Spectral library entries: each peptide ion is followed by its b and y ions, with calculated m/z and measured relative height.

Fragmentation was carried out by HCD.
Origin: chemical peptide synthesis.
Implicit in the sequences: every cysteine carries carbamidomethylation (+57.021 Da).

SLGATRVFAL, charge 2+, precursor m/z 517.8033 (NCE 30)
834.483, 100 [y8]
201.123, 25 [b2]
706.425, 11 [y6]
132.102, 10 [y1]
203.139, 10 [y2]
258.145, 9 [b3]
832.468, 9 [b8]
777.462, 7 [y7]
903.505, 7 [b9]
685.399, 5 [b7]
586.331, 3 [b6]
605.377, 2 [y5]
329.182, 1 [b4]
350.207, 1 [y3]

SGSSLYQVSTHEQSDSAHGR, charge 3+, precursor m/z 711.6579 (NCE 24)
851.382, 100 [y15^2+]
769.851, 31 [y14^2+]
656.287, 30 [y12^2+]
705.821, 23 [y13^2+]
907.924, 23 [y16^2+]
951.440, 18 [y17^2+]
432.209, 8 [b5]
232.093, 6 [b3]
994.956, 6 [y18^2+]
319.125, 5 [b4]
612.771, 5 [y11^2+]
145.061, 4 [b2]
729.327, 4 [y7]
986.429, 4 [y9]
232.140, 3 [y2]
527.268, 3 [y5]
595.272, 3 [b6]
857.386, 3 [y8]
562.247, 2 [y10^2+]
822.399, 2 [b8]

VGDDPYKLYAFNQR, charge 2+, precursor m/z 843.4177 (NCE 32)
911.473, 100 [y7]
798.389, 96 [y6]
650.346, 61 [y10^2+]
1039.568, 45 [y8]
635.326, 44 [y5]
1299.684, 31 [y10]
387.151, 23 [b4]
1202.632, 20 [y9]
520.288, 19 [y8^2+]
564.289, 18 [y4]
793.884, 17 [y13^2+]
707.859, 15 [y11^2+]
888.446, 13 [b8]
175.119, 10 [y1]
272.124, 9 [b3]
417.220, 9 [y3]
647.267, 9 [b6]
484.204, 8 [b5]
775.362, 7 [b7]
1051.510, 6 [b9]
601.819, 5 [y9^2+]
157.097, 4 [b2]
303.178, 4 [y2]
765.373, 3 [y12^2+]
1122.547, 3 [b10]
1269.615, 3 [b11]
1511.717, 2 [b13]
1529.738, 2 [y12]

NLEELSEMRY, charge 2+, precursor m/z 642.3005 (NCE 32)
1056.467, 100 [y8]
927.424, 72 [y7]
685.297, 70 [y5]
798.381, 60 [y6]
228.134, 43 [b2]
469.223, 28 [y3]
357.177, 24 [b3]
598.265, 14 [y4]
486.219, 10 [b4]
338.182, 6 [y2]
182.081, 4 [y1]
1169.551, 2 [y9]

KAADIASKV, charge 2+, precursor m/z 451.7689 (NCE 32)
246.181, 100 [y2]
774.436, 88 [y8]
657.357, 76 [b7]
703.398, 71 [y7]
333.213, 59 [y3]
570.325, 59 [b6]
386.203, 47 [b4]
404.250, 41 [y4]
499.287, 41 [b5]
517.334, 35 [y5]
118.086, 29 [y1]
200.139, 18 [b2]
271.176, 18 [b3]
632.361, 18 [y6]
785.452, 18 [b8]

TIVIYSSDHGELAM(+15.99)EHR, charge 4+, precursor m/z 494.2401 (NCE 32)
774.331, 100 [y13^2+]
215.139, 50 [b2]
692.799, 50 [y12^2+]
548.254, 27 [y9^2+]
649.283, 17 [y11^2+]
312.178, 16 [y2]
958.441, 16 [y8]
175.119, 15 [y1]
830.873, 14 [y14^2+]
441.220, 9 [y3]
659.293, 9 [y5]
772.377, 9 [y6]
314.207, 6 [b3]
516.556, 6 [y13^3+]
588.256, 6 [y4]
605.767, 6 [y10^2+]
462.202, 4 [y12^3+]
831.888, 4 [b15^2+]
901.420, 4 [y7]
386.692, 3 [y6^2+]
880.407, 3 [y15^2+]
330.150, 2 [y5^2+]
479.724, 2 [y8^2+]
1095.500, 2 [y9]
294.632, 1 [y4^2+]
365.838, 1 [y9^3+]
1210.527, 1 [y10]

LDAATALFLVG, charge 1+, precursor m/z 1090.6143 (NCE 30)
543.277, 100 [b6]
656.361, 84 [b7]
803.430, 60 [b8]
472.240, 58 [b5]
371.193, 29 [b4]
300.155, 28 [b3]
916.514, 9 [b9]